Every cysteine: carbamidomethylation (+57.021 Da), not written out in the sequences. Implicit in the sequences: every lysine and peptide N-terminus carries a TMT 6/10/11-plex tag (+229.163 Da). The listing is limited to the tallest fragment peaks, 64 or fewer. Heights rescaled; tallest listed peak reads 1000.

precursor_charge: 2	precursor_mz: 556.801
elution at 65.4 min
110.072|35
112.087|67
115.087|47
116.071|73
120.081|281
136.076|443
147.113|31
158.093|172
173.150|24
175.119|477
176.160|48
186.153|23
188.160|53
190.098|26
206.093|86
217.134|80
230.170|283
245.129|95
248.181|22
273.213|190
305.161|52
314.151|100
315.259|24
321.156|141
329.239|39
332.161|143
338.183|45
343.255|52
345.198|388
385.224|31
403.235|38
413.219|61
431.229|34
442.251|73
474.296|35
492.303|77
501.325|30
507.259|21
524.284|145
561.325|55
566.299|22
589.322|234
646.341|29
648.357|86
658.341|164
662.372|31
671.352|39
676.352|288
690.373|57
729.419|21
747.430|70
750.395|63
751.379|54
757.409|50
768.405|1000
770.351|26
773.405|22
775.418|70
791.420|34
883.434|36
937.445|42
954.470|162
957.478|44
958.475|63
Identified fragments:
mz,ion
175.119,y1 +R
338.183,y2 +Y
524.284,y4 +SV
671.352,y5 +F
768.405,y6 +P
345.198,b1 +D
442.251,b2 +P
589.322,b3 +F
676.352,b4 +S
775.418,b5 +V
158.093,y1-NH3
321.156,y2-NH3
507.259,y4-NH3
750.395,y6-H2O
751.379,y6-NH3
658.341,b4-H2O
757.409,b5-H2O
561.325,a3
648.357,a4
747.430,a5
217.134,int. PF-CO
245.129,int. PF
314.151,int. PFS-H2O
332.161,int. PFS
431.229,int. PFSV
112.087,imm(R-NH3)
120.081,imm(F)
136.076,imm(Y)
230.170,whole tag
Proposed sequence: DPFSVYR (confident)
PTMs: only the fixed ones
Calculated mass: 1111.5865 Da
Intensity explained: 75%
Backbone bonds with an ion: 6 of 6
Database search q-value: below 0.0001
Organism: Drosophila melanogaster
Measured neutral mass: 1111.587 Da

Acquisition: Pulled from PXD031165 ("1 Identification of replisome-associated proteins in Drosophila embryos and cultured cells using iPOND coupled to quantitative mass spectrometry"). This sample is of Drosophila melanogaster origin. Sample conditions: extract: iPOND streptavidin pull-down of EdU-labelled nascent chromatin; multiplexed conditions: EdU pulse and thymidine chase replicates. Peptides were produced with trypsin as the protease. Acquired with HCD fragmentation.